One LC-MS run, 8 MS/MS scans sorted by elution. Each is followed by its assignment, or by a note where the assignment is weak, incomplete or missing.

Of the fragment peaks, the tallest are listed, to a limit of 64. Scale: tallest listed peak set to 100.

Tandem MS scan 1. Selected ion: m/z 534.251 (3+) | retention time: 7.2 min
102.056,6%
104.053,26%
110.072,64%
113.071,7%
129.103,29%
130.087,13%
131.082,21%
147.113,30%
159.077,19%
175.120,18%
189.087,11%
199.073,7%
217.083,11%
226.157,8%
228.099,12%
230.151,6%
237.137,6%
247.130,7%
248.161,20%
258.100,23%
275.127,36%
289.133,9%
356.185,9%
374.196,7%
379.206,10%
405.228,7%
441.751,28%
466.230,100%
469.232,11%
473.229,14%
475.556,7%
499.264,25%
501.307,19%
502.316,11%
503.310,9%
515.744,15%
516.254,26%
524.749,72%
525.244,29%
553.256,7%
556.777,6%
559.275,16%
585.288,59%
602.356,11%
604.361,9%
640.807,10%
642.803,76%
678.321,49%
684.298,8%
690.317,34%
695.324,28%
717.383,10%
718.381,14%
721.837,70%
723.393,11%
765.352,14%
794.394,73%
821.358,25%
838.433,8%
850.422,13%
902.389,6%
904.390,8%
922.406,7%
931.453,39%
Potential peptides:
#1 ASSADGDDAAPSRQPR [99%]
Share of listed intensity explained: 29% | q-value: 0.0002
Interpreted peaks:
y12++: 642.80
y14++: 721.84
y11++: 585.29
y13++: 678.32
y8++: 441.75
y9++: 499.26
a2: 131.08
b2: 159.08
y1: 175.12
y15++: 765.35
b3-H2O: 228.10
y6-NH3: 723.39
y10++: 556.78

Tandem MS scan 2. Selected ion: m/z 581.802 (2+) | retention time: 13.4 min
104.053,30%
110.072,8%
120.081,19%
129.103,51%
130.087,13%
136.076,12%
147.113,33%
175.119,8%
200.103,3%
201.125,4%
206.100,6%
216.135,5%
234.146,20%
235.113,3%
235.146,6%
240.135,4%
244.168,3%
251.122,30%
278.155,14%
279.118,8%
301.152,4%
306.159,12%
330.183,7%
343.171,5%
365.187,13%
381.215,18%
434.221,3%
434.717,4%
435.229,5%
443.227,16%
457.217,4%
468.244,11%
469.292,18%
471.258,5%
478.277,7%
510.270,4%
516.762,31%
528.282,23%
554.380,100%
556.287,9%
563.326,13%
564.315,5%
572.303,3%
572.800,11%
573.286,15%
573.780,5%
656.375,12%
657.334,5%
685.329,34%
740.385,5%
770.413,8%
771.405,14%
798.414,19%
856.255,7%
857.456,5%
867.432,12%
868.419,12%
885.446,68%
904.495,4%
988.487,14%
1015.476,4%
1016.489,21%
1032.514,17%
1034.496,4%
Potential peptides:
#1 RGENVELSMK [50%]
#2 RGENVEISMK [50%]
Interpreted peaks for the leading candidate:
b8: 885.45
y1-H2O: 129.10
b6: 685.33
y1: 147.11
Imm-M: 104.05
b9: 1016.49
b7: 798.41
b8++: 443.23
prec-NH3++: 573.29
y2: 278.16
y9-H2O: 988.49
y1-NH3: 130.09
y3: 365.19
b8-H2O: 867.43
b8-NH3: 868.42
prec-H2O++: 572.80
b5: 556.29
a8: 857.46
b3: 343.17
a6: 657.33
b8-NH3++: 434.72
b4: 457.22
b8-H2O++: 434.22

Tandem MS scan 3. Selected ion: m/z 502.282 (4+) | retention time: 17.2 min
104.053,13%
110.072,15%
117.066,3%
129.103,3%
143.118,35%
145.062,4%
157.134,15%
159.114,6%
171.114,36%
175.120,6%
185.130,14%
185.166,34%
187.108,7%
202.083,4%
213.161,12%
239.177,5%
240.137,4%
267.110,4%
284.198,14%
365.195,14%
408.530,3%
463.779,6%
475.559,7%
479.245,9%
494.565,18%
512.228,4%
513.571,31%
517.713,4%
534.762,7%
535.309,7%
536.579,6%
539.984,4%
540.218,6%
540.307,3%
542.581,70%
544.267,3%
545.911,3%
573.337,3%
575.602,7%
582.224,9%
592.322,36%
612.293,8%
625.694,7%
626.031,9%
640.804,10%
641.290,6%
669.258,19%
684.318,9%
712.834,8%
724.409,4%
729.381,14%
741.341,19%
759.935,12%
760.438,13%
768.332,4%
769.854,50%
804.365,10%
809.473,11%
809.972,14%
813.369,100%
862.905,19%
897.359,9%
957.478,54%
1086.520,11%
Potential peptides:
#1 MGTVVAVERHPNADKLLR [90%]
Share of listed intensity explained: 12% | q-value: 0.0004
Interpreted peaks:
Imm-H: 110.07
y14++ isotope: 809.97
Imm-M: 104.05
y13++ isotope: 760.44
y13++: 759.94
y14++: 809.47
y17+++ isotope: 626.03
y17+++: 625.69
y8++: 463.78
y1: 175.12
y12++: 724.41
y14+++: 539.98
Looks chimeric with: VAIVSGGGSGHEPMHGGFVGR (4+), giving b2 171.11, b3 284.20, y6 592.32, y7 729.38, y9 957.48, y10 1086.52

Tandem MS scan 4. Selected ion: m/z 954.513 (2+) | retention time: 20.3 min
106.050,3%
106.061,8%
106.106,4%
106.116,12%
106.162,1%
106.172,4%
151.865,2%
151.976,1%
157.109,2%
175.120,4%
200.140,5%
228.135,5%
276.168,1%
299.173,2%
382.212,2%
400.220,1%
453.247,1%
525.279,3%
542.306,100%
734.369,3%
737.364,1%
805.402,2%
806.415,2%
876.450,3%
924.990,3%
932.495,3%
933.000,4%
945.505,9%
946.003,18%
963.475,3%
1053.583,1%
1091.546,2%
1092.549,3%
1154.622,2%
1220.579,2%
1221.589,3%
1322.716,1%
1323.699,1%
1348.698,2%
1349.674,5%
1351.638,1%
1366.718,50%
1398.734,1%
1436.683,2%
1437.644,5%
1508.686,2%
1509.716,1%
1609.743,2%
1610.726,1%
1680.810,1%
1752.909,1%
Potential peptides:
#1 RPQQPVYAITPDPAAQR [90%]
Share of listed intensity explained: 67% | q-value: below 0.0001
Interpreted peaks:
y5: 542.31
b12: 1366.72
prec-NH3++: 946.00
prec-H2O++: 945.51
b12-NH3: 1349.67
y1: 175.12
y16++: 876.45
y5-NH3: 525.28
b10: 1154.62
b3: 382.21
y1-H2O: 157.11
b12-H2O: 1348.70
internal-QQPV: 453.25
y13: 1398.73
y7-NH3: 737.36
b9: 1053.58

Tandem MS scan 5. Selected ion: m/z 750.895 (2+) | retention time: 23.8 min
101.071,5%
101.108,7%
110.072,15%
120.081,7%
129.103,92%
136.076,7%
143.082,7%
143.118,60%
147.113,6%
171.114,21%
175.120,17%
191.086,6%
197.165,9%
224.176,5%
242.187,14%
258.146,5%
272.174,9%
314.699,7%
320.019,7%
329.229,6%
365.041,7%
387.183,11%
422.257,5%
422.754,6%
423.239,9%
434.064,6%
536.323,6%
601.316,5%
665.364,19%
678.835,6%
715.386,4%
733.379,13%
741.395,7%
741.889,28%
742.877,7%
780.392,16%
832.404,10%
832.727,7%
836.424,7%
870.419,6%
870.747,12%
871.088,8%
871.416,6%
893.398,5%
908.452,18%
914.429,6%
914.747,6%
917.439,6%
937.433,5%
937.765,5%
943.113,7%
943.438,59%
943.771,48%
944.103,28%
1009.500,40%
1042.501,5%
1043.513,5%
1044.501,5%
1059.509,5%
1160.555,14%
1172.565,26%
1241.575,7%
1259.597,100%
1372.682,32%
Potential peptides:
#1 KLSYTQDEITFR [99%]
Share of listed intensity explained: 38% | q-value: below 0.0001
Interpreted peaks:
y10: 1259.60
y8: 1009.50
y11: 1372.68
prec-H2O++: 741.89
y9: 1172.57
y5: 665.36
y7: 908.45
y1: 175.12
y6: 780.39
b2: 242.19
y3: 423.24
a1: 101.11
b7: 836.42
Imm-F: 120.08
Imm-Y: 136.08
y4: 536.32
Imm-Q: 101.07
b2-H2O: 224.18

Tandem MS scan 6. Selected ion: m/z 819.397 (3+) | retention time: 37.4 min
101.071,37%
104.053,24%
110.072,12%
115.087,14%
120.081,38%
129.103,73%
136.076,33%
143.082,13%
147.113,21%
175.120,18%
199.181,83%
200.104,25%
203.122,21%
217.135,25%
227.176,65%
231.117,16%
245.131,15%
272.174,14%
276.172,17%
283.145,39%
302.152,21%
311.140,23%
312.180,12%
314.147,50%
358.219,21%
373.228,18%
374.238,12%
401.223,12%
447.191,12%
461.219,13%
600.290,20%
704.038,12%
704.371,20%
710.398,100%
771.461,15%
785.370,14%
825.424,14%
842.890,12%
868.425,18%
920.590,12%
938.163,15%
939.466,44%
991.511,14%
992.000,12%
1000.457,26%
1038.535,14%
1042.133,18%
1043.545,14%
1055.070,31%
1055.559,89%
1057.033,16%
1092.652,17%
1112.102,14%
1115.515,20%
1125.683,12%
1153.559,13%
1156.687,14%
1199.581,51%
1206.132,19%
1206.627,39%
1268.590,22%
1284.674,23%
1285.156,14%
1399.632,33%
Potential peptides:
#1 LIMVTDVDGIMDDVNDPSTLHR [90%]
Share of listed intensity explained: 35% | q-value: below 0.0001
Interpreted peaks:
y6: 710.40
a2: 199.18
b2: 227.18
y8: 939.47
y12: 1399.63
y18++: 1000.46
Imm-M: 104.05
y11: 1268.59
b3: 358.22
y20++: 1115.52
y1: 175.12
y9: 1038.54
y7: 825.42
y14++: 785.37
y10: 1153.56
Imm-H: 110.07
y15++: 842.89
internal-MVTD: 447.19
y2: 312.18

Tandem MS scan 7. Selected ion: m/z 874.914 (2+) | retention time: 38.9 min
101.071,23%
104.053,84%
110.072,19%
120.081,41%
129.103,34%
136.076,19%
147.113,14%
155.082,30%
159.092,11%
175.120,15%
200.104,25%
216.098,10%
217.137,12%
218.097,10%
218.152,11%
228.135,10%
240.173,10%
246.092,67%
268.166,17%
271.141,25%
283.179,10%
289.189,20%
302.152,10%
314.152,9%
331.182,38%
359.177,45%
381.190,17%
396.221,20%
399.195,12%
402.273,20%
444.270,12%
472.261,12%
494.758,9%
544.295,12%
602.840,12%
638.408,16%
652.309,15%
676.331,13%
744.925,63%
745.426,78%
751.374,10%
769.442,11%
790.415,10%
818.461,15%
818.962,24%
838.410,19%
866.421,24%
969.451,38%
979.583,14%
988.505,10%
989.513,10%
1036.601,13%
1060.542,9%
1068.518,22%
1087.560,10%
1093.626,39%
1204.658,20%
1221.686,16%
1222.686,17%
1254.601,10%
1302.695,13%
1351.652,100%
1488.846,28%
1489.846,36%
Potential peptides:
#1 [Gln->pyro-Glu]-QAAQP[Oxidation]WVMSVAGSFDR [45%]
#2 [Gln->pyro-Glu]-QAAQPW[Oxidation]VMSVAGSFDR [35%]
#3 [Gln->pyro-Glu]-QAAQPWVM[Oxidation]SVAGSFDR [10%]
Interpreted peaks for the leading candidate:
Imm-M: 104.05
Imm-F: 120.08
y9: 969.45
a2: 155.08
internal-AAQ: 271.14
Imm-Q: 101.07
y10: 1068.52
y8: 838.41
y6: 652.31
y1: 175.12
Imm-W: 159.09
y11: 1254.60
internal-VAG: 228.14
y7: 751.37
internal-AGS: 216.10
Looks chimeric with: GGMILSTEDNGKTLNSQIFPGIQGGPLMHVIAAK (4+), giving y1 147.11, y2 218.15, b3 246.09, y3 289.19, b4 359.18, y4 402.27, b5 472.26, y7 769.44, y9 979.58, y10 1036.60, y11 1093.63, y12 1221.69, y15 1488.85

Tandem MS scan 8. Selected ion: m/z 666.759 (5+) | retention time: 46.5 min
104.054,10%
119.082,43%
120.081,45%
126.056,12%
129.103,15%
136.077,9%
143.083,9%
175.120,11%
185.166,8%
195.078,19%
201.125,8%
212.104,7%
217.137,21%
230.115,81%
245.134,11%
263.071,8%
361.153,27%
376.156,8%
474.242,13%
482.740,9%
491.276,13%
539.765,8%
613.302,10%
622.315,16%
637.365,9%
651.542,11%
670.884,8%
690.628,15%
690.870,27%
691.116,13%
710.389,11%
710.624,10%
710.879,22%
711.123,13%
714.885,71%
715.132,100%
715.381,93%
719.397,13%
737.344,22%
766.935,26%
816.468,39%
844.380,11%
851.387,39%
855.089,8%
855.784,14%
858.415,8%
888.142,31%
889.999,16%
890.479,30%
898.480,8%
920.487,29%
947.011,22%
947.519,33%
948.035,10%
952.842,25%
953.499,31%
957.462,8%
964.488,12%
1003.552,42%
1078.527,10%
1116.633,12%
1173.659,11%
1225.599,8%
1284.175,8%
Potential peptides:
#1 TQMLPPPPKEEFRDLLLVFNLNDMMGKR [90%]
Share of listed intensity explained: 42% | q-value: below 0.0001
Interpreted peaks:
b2: 230.12
Imm-F: 120.08
b17++: 1003.55
y7: 851.39
b16++ isotope: 947.52
y22+++: 888.14
b15++: 890.48
y23+++: 920.49
b3: 361.15
y24+++: 952.84
y6: 737.34
b16++: 947.01
y5: 622.32
y21+++: 855.78
b4: 474.24
y4: 491.28
y8: 964.49
y1: 175.12
Imm-M: 104.05
y10++: 613.30
y9: 1078.53
y8++: 482.74
y9++: 539.77
y10: 1225.60
b2-H2O: 212.10

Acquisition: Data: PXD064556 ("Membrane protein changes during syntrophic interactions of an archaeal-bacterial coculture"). Species listed for the study: Nitratidesulfovibrio vulgaris str. Hildenborough and Methanococcus maripaludis S2. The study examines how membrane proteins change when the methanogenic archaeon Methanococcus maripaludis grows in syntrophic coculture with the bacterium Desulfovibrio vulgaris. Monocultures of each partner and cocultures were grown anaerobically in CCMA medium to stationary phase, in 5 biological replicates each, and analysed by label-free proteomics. The proteins had been digested by trypsin. Acquisition: HCD on Orbitrap Exploris 480.